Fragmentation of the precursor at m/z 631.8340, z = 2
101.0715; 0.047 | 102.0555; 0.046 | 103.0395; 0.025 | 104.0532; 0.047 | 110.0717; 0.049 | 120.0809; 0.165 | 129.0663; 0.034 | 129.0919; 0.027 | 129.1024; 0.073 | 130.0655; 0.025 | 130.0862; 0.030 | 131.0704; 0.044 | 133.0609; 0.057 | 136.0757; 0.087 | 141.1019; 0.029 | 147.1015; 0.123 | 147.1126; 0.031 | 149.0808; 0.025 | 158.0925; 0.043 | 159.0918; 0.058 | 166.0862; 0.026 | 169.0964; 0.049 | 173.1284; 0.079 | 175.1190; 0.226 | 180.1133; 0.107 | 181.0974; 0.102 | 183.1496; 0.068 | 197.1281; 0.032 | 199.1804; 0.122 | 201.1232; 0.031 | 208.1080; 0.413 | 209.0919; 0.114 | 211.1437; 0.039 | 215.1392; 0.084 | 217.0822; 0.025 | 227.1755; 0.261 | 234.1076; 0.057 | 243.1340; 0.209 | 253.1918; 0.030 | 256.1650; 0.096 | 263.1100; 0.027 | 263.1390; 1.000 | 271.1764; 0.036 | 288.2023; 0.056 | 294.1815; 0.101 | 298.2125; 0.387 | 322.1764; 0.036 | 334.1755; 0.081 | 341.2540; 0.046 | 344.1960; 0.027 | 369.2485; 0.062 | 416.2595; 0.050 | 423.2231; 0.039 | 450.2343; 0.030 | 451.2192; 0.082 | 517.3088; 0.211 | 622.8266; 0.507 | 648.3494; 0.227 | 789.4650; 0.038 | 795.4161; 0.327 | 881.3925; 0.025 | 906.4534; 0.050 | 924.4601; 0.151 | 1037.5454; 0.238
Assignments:
175.1190,y1 +R
288.2023,y2 +I
416.2595,y3 +Q
517.3088,y4 +T
648.3494,y5 +M
795.4161,y6 +F
924.4601,y7 +E
1037.5454,y8 +L
158.0925,y1-NH3
271.1764,y2-NH3
906.4534,y7-H2O
208.1080,b2-H2O
209.0919,b2-NH3
322.1764,b3-NH3
450.2343,b4-H2O
451.2192,b4-NH3
101.0715,a1
622.8266,precursor-H2O 2+
183.1496,internal PL-CO
211.1437,internal PL
215.1392,internal LE-CO
243.1340,internal LE
102.0555,imm E
104.0532,imm M
120.0809,imm F
First choice: QPLEFMTQIR
Estimated confidence: confident
Modifications: none
Calculated monoisotopic mass: 1261.6489 Da
Protein: Uncharacterized protein (CHLRE_02g144450v5, A8J0T8)
Position in protein: 115-124
Neutral mass: 1261.653 Da
Order not fixed by the main ion series: Q1-P2

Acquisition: The material is from Chlamydomonas reinhardtii. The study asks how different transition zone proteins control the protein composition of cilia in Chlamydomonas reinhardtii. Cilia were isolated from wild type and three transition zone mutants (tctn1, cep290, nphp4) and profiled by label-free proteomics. Sample details: strain: 21gr (CC-1690, mt+); genotype: wild type; material: cilia. Digestion of the proteins employed trypsin. Mass spectrometer Q Exactive HF, fragmentation HCD.